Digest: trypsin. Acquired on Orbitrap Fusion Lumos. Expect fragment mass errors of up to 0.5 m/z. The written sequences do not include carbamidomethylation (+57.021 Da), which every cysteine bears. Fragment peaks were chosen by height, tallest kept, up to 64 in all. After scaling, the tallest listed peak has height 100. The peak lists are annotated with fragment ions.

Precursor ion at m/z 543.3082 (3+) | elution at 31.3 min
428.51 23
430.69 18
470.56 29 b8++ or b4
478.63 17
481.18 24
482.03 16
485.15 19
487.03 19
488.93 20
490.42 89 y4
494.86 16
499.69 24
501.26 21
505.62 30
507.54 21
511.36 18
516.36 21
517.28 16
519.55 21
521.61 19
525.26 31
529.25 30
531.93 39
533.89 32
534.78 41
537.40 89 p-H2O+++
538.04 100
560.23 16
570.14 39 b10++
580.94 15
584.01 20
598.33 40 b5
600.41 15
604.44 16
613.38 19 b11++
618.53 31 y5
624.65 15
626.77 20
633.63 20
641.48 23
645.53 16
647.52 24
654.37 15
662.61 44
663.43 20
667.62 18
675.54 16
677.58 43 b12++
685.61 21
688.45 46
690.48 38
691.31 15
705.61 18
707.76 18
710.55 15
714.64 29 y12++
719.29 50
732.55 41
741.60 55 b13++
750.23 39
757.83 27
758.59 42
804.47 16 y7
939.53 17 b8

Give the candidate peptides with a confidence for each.
LSLRKPEDAQSKQK (99%)

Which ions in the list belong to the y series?
y4, y5, y7 and y12.

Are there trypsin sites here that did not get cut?
The missed-cleavage count is 2, with no cut after R4 and K12.